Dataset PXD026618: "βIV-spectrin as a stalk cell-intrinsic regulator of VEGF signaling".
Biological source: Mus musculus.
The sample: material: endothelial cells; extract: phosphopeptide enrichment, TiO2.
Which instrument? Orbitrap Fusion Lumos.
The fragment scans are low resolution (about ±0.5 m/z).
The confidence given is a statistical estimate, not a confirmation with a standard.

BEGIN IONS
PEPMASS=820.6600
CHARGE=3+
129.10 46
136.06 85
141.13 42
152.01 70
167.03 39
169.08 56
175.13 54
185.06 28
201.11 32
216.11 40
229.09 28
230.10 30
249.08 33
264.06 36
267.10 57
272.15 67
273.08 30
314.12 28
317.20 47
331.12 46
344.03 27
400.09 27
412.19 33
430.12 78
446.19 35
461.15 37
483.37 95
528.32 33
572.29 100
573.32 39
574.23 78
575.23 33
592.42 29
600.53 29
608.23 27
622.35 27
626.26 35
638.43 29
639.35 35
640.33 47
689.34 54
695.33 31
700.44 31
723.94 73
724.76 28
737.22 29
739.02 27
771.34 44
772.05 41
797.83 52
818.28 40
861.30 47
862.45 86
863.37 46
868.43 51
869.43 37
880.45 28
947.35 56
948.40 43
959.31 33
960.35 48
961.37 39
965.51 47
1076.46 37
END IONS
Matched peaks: 136.06: immonium Y; 175.13: y1; 249.08: b2-18; 264.06: b4(2+); 267.10: b2; 314.12: b5(2+); 412.19: b3-18; 430.12: b3; 572.29: y6; 573.32: y6 iso1; 608.23: b5-18; 626.26: b5; 695.33: b6-98; 700.44: y7; 771.34: y8; 868.43: y9; 869.43: y9 iso1; 959.31: b8-98; 960.35: b7; 965.51: y10
Potential peptides:
1. EHYPVS[Phospho]S[Phospho]PSS[Phospho]PSPPAQPGGVSR	0.35
2. EHYPVSS[Phospho]PS[Phospho]S[Phospho]PSPPAQPGGVSR	0.15
3. EHYPVSS[Phospho]PSS[Phospho]PS[Phospho]PPAQPGGVSR	0.15
4. EHYPVS[Phospho]S[Phospho]PS[Phospho]SPSPPAQPGGVSR	0.10